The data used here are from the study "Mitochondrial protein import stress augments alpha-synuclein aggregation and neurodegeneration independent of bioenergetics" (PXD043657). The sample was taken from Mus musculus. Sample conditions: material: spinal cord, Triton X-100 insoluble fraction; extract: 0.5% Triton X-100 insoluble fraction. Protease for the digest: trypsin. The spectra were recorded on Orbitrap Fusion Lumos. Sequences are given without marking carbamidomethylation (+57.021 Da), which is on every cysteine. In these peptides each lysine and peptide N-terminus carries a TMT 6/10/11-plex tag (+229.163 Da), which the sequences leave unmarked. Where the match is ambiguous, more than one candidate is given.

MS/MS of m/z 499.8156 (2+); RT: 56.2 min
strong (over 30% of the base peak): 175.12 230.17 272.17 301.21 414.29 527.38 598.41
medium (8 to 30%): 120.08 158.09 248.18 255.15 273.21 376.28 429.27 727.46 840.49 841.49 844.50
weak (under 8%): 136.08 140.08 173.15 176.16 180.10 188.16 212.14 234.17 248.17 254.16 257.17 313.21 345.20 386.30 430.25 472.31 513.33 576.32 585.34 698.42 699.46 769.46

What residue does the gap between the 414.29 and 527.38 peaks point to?
A gap of 113.09 fits leucine or isoleucine (L/I), residue mass 113.08.

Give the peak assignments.
175.12 (y1 +R) | 272.17 (y2 +P) | 585.34 (y5 +IAE) | 698.42 (y6 +L) | 301.21 (b1 +A) | 414.29 (b2 +L) | 527.38 (b3 +I) | 598.41 (b4 +A) | 727.46 (b5 +E) | 158.09 (y1-NH3) | 254.16 (y2-H2O) | 255.15 (y2-NH3) | 273.21 (a1) | 386.30 (a2) | 699.46 (a5) | 230.17 (whole tag)

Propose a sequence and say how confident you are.
ALIAEPR - near certain

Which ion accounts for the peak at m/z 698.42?
Peak at m/z 698.42, assigned y6: the last 6 residues (LIAEPR), charge 1+.